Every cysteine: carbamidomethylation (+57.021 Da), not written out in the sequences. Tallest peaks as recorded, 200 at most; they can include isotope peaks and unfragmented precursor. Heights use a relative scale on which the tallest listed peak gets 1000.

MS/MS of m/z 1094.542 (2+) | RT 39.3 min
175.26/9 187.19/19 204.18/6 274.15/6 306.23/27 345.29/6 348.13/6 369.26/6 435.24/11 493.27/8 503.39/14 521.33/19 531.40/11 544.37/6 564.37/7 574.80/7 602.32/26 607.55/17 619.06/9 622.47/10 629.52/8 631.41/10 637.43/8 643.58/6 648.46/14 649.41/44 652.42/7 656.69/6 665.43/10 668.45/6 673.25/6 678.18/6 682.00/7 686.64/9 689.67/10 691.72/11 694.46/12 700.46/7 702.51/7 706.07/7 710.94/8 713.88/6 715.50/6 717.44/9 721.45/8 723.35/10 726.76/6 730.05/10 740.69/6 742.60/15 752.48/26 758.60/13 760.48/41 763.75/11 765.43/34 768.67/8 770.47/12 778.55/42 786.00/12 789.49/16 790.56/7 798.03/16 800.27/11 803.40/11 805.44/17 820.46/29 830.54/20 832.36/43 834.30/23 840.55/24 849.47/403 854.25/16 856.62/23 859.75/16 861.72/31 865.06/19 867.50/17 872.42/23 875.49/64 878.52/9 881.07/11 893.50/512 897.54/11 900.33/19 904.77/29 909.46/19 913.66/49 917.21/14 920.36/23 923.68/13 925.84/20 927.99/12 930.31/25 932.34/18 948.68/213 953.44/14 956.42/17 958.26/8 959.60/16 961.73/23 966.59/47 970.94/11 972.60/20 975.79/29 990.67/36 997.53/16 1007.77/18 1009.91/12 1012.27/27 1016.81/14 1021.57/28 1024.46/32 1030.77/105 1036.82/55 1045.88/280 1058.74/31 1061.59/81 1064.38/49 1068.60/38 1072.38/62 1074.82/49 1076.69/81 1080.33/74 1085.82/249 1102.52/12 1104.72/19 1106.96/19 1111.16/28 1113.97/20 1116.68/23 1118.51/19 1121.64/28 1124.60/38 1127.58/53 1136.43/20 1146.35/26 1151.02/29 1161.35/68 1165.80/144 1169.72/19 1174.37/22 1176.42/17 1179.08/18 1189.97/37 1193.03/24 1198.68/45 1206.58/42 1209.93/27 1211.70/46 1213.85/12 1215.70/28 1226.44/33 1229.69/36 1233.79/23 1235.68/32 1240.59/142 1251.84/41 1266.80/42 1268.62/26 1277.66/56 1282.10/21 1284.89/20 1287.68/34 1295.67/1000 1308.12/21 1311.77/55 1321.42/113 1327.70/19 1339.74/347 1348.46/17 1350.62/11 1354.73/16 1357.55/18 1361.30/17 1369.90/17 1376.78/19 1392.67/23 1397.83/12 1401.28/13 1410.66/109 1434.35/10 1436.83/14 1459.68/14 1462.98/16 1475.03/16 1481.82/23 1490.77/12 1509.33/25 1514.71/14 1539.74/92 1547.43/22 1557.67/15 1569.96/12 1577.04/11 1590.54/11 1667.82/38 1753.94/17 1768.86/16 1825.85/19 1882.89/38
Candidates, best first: {"KYAGTKEDPHLVPSTEEMR": 0.99}
Modified residues: none
Calculated mass: 2187.0630 Da
Matched intensity: 51%
Protein: Cytochrome c oxidase subunit 5B, mitochondrial (COX5B, A0ABM5G0W0)
Position in protein: 69-87
Species: Pogona vitticeps
Precursor neutral mass: 2187.069 Da
What each peak is: 306.23 is y2+, 649.41 is b6+, 752.48 is y6+, 760.48 is b7-H2O+, 778.55 is b7+, 832.36 is y7-NH3+, 849.47 is y7+, 875.49 is b8-H2O+, 893.50 is b8+, 913.66 is y16++, 948.68 is y8+ or y17++, 972.60 is b9-H2O+, 1030.77 is y18++, 1061.59 is y9+, 1085.82 is prec-H2O++, 1127.58 is b10+, 1198.68 is y10+, 1240.59 is b11+, 1277.66 is y11-H2O+, 1295.67 is y11+, 1311.77 is a12+, 1339.74 is b12+, 1392.67 is y12-H2O+, 1410.66 is y12+, 1539.74 is y13+, 1667.82 is y14+, 1882.89 is b17+

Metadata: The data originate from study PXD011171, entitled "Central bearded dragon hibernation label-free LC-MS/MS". This one is from Pogona vitticeps. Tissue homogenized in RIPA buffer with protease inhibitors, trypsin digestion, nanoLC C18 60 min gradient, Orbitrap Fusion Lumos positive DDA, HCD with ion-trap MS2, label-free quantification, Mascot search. Proteins were subjected to digestion with trypsin. The instrument used was Orbitrap Fusion Lumos. The fragment scans are low resolution (about ±0.5 m/z).